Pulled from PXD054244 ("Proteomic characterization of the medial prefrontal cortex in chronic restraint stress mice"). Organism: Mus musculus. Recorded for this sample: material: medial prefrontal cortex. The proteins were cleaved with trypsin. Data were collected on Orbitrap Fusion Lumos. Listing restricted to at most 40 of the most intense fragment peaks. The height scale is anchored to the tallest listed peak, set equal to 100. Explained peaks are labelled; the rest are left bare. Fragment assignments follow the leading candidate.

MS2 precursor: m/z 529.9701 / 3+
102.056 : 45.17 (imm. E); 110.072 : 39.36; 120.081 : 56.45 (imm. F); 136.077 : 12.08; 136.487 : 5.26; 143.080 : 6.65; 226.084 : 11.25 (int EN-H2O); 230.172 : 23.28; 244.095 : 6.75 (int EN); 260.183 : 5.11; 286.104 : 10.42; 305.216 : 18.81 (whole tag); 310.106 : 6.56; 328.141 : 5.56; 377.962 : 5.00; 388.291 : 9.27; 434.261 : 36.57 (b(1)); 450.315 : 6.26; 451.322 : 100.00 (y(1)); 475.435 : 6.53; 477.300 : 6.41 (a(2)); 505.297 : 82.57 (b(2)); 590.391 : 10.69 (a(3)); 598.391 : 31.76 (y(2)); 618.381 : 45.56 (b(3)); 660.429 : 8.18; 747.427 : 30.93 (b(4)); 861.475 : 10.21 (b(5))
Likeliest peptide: [+304.2071]-EALENEFK[+304.2071] (99%)
Modified residues: a TMTpro tag on the N-terminus and a TMTpro tag on K8 | Formula: C59[13C]14H116N12[15N]4O22 | Monoisotopic mass: 1586.8801 Da | Mass error: +5.3 ppm | Matched intensity: 77% | Protein: Glutathione S-transferase omega-1 (Gsto1, O09131) | Residues: 144-151 | Taxon: Mus musculus | Observed mass: 1586.888 Da